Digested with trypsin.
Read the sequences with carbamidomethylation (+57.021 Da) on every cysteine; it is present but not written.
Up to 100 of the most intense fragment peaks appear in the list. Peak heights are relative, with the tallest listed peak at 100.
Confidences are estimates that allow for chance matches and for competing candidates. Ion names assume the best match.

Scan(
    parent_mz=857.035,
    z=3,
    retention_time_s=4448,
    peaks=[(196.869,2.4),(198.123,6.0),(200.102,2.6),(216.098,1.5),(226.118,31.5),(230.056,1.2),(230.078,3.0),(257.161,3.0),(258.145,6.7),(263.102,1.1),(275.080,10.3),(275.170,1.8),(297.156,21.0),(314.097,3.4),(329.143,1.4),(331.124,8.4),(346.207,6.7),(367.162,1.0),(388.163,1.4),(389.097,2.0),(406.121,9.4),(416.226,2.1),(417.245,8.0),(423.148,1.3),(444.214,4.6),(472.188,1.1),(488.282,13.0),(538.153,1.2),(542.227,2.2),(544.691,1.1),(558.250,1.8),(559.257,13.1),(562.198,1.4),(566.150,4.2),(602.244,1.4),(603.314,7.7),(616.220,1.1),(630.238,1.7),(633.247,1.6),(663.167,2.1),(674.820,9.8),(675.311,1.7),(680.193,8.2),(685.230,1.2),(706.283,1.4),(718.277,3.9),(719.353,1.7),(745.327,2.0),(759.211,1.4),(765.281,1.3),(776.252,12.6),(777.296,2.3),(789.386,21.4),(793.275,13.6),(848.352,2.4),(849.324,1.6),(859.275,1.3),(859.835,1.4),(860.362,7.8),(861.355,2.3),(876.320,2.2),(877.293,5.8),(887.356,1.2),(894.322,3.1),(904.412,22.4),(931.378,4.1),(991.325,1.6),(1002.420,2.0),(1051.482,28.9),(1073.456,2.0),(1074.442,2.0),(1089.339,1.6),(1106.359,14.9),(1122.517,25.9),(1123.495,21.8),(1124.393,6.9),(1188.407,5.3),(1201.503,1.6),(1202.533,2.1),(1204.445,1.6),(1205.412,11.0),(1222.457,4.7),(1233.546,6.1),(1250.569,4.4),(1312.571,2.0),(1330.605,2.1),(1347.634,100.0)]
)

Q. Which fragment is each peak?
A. 275.170 is y2 +QK | 346.207 is y3 +A | 417.245 is y4 +A | 488.282 is y5 +A | 603.314 is y6 +D | 789.386 is y7 +W | 904.412 is y8 +D | 1051.482 is y9 +F | 1122.517 is y10 +A | 1250.569 is y11 +Q | 1347.634 is y12 +P | 275.080 is b2 +CN | 406.121 is b3 +M | 566.150 is b4 +C | 680.193 is b5 +N | 793.275 is b6 +L | 894.322 is b7 +T | 1222.457 is b10 +NDV | 257.161 is y2-H2O | 258.145 is y2-NH3 | 1233.546 is y11-NH3 | 1330.605 is y12-NH3 | 389.097 is b3-NH3 | 663.167 is b5-NH3 | 776.252 is b6-NH3 | 876.320 is b7-H2O | 877.293 is b7-NH3 | 1106.359 is b9-NH3 | 1204.445 is b10-H2O | 538.153 is a4 | 765.281 is a6 | 198.123 is internal-PQ-CO | 200.102 is internal-QA | 216.098 is internal-TN | 226.118 is internal-PQ | 230.078 is internal-ND | 263.102 is internal-FD | 297.156 is internal-PQA | 329.143 is internal-NDV | 331.124 is internal-TND | 388.163 is internal-CNL | 745.327 is internal-PQAFDW

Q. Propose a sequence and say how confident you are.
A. CNMCNLTNDVPQAFDWDAAAQK [almost certain, 99%]